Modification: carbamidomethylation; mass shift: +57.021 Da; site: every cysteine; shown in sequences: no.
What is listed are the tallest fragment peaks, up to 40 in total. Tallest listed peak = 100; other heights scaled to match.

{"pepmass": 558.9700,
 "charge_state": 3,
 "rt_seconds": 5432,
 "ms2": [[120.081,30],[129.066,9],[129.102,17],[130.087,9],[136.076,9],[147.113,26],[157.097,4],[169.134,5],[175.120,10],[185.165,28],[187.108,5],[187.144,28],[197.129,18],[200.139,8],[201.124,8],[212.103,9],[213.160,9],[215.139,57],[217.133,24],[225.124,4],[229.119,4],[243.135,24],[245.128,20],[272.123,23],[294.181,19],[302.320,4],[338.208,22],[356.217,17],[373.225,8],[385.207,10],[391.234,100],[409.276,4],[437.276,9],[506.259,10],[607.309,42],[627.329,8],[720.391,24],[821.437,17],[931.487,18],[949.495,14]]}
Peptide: EILVGDVGATITDPFK - near certain
Mods: none; Calculated mass: 1673.8876 Da; Explained intensity: 84%; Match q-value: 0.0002; Species: Mus musculus; Neutral mass: 1673.888 Da
Identified fragments: y1 at 147.11, y2 at 294.18, y3 at 391.23, y4 at 506.26, y5 at 607.31, y6 at 720.39, y7 at 821.44, y9 at 949.50, b2 at 243.14, b3 at 356.22, b6 at 627.33, y1-H2O at 129.10, y1-NH3 at 130.09, y3-H2O at 373.23, y9-H2O at 931.49, b2-H2O at 225.12, b3-H2O at 338.21, b4-H2O at 437.28, a2 at 215.14, GA internal at 129.07, VG internal at 157.10, LV-CO internal at 185.17, LV internal at 213.16, PF-CO internal at 217.13, PF internal at 245.13, VGD internal at 272.12, LVGD internal at 385.21, imm F at 120.08

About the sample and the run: The biological material was derived from Mus musculus. Sample details: material: prostate; treatment: untreated; time: 8 weeks. Proteins were cut into peptides with trypsin. For these measurements the instrument was Q Exactive and fragmentation was done by HCD.